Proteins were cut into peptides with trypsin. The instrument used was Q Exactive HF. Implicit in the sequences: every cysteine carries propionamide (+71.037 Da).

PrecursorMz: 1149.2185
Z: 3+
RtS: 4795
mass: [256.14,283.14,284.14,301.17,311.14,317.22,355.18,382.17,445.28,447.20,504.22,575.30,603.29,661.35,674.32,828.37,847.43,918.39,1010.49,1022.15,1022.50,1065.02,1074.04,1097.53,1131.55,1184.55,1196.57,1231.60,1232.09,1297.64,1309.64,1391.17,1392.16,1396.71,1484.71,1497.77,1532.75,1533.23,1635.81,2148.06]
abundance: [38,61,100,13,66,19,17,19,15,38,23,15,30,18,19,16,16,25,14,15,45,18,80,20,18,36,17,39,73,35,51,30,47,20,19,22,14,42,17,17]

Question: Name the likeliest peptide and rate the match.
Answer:
1) YFAPWYGVAEDPVTGSAHTVLSSYWSEQLGK, 0.99

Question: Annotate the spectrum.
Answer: 256.14 is int PW-CO, 283.14 is a2, 284.14 is int PW, 311.14 is b2, 317.22 is y3, 355.18 is int APW, 382.17 is b3, 445.28 is y4, 447.20 is int PWY, 504.22 is int PWYG, 603.29 is int PWYGV, 661.35 is y6, 674.32 is int PWYGVA, 828.37 is b6, 847.43 is y7, 1010.49 is y8, 1022.15 is y28(3+), 1022.50 is y28(3+)+i, 1065.02 is y20-H2O(2+), 1074.04 is y20(2+), 1097.53 is y9, 1131.55 is b21(2+), 1184.55 is b10, 1231.60 is y23(2+), 1232.09 is y23(2+)+i, 1297.64 is y11, 1309.64 is y25(2+), 1391.17 is y26(2+), 1396.71 is y12, 1497.77 is y13, 1532.75 is y28(2+)